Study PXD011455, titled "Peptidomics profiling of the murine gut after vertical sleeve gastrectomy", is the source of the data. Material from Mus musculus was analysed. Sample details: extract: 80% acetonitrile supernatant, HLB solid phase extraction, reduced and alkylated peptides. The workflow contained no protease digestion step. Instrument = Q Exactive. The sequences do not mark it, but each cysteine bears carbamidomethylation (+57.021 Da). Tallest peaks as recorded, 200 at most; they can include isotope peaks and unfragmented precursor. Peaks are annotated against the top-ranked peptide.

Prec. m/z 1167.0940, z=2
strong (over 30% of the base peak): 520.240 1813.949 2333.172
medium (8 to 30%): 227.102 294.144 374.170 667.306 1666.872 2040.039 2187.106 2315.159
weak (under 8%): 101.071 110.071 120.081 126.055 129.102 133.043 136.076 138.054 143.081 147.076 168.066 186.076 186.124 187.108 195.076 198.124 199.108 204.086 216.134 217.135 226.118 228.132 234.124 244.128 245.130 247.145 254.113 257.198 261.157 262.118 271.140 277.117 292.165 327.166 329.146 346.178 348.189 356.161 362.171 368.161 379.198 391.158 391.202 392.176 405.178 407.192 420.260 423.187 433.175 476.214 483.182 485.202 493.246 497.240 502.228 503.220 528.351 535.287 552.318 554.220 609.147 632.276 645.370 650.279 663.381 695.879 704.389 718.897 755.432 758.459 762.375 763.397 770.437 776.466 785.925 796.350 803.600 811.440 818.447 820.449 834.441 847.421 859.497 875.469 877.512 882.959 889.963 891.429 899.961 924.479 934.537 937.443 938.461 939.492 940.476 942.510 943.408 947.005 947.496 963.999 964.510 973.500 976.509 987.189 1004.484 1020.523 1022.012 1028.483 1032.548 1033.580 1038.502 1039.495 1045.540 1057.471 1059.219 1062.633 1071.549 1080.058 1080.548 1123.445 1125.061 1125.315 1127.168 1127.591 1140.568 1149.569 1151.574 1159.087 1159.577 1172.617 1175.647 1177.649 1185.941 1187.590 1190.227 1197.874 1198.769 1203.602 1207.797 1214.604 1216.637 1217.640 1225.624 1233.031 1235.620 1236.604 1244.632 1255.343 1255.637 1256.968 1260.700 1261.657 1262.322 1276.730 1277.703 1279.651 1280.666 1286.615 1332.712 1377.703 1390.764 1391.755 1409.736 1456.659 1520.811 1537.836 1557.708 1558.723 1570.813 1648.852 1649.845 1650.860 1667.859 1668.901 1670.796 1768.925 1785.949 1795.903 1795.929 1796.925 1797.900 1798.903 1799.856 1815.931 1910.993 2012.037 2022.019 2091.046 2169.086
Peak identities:
| m/z | ion |
|---|---|
| 147.08 | y1 |
| 294.14 | y2 |
| 423.19 | y3 |
| 520.24 | y4 |
| 667.31 | y5 |
| 796.35 | y6 |
| 943.41 | y7 |
| 1456.66 | y12 |
| 1557.71 | y13 |
| 1670.80 | y14 |
| 899.96 | y15^2 |
| 964.00 | y16^2 |
| 1045.54 | y17^2 |
| 244.13 | b3 |
| 407.19 | b4 |
| 535.29 | b5 |
| 663.38 | b6 |
| 776.47 | b7 |
| 877.51 | b8 |
| 934.54 | b9 |
| 1062.63 | b10 |
| 1177.65 | b11 |
| 1276.73 | b12 |
| 1390.76 | b13 |
| 695.88 | b13^2 |
| 1537.84 | b14 |
| 1666.87 | b15 |
| 1813.95 | b16 |
| 1910.99 | b17 |
| 2040.04 | b18 |
| 1020.52 | b18^2 |
| 2187.11 | b19 |
| 277.12 | y2-NH3 |
| 405.18 | y3-H2O |
| 502.23 | y4-H2O |
| 650.28 | y5-NH3 |
| 226.12 | b3-H2O |
| 645.37 | b6-H2O |
| 758.46 | b7-H2O |
| 859.50 | b8-H2O |
| 1520.81 | b14-NH3 |
| 1648.85 | b15-H2O |
| 1649.85 | b15-NH3 |
| 1795.93 | b16-H2O |
| 1796.93 | b16-NH3 |
| 947.01 | b17-H2O^2 |
| 947.50 | b17-NH3^2 |
| 2022.02 | b18-H2O |
| 2169.09 | b19-H2O |
| 216.13 | a3 |
| 379.20 | a4 |
| 1785.95 | a16 |
| 2012.04 | a18 |
| 2333.17 | p |
| 186.12 | internal-GK |
| 199.11 | internal-PE-CO |
| 217.14 | internal-FP-CO |
| 227.10 | internal-PE |
| 234.12 | internal-NF-CO |
| 245.13 | internal-FP |
| 257.20 | internal-KK |
| 262.12 | internal-NF |
| 292.17 | internal-YK |
| 329.15 | internal-DVN |
| 356.16 | internal-EFP-H2O |
| 374.17 | internal-EFP |
| 391.16 | internal-NFE |
| 420.26 | internal-YKK |
| 476.21 | internal-DVNF |
| 101.07 | Imm-Q |
| 120.08 | Imm-F |
| 136.08 | Imm-Y |
| 1558.72 | y13 isotope |
| 1650.86 | b15-NH3 isotope |
Assignment: SGVYKKLTGKDVNFEFPEFQ (confidence 0.99)
Mods: none
Chemical formula: C109H161N25O32
Calculated mass: 2332.1739 Da
Protein: Small ribosomal subunit protein eS7 (Rps7, P62082)
Taxon: Mus musculus
Measured neutral mass: 2332.173 Da
Order not fixed by the main ion series: S1-V3